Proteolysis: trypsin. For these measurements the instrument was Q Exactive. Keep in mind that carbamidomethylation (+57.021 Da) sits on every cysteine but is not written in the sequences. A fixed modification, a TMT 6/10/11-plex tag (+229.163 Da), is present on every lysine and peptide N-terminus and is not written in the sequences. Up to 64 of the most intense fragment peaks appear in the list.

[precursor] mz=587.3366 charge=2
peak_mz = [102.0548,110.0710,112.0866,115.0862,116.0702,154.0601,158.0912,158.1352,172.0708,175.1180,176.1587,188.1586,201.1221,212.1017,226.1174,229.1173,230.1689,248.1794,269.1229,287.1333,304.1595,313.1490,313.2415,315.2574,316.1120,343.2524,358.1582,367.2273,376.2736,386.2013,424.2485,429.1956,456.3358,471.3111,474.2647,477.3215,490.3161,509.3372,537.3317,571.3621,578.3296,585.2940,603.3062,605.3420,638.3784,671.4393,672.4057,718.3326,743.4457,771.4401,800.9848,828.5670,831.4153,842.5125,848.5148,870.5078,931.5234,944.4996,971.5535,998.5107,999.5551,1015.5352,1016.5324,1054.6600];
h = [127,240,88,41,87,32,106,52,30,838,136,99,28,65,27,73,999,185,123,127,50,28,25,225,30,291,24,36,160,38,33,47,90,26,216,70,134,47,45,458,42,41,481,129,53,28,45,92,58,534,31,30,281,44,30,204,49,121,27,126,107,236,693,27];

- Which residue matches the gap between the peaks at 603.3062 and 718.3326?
  That is a gap of 115.0264, so it matches aspartate (D) (residue mass 115.0269).

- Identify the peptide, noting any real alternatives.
  ILDEAVER, probability 0.99

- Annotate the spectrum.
  y1 at 175.1180, y2 at 304.1595, y4 at 474.2647, y5 at 603.3062, y6 at 718.3326, y7 at 831.4153, b1 at 343.2524, b2 at 456.3358, b3 at 571.3621, b5 at 771.4401, b6 at 870.5078, b7 at 999.5551, y1-NH3 at 158.0912, y2-NH3 at 287.1333, y3-NH3 at 386.2013, y5-H2O at 585.2940, a1 at 315.2574, a5 at 743.4457, a6 at 842.5125, a7 at 971.5535, prec-H2O^2 at 578.3296, LD-CO internal at 201.1221, LD internal at 229.1173, DEA internal at 316.1120, LDE internal at 358.1582, LDEA internal at 429.1956, imm. E at 102.0548, imm. R-NH3 at 112.0866, intact tag at 230.1689

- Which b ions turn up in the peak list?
  b1, b2, b3, b5, b6 and b7.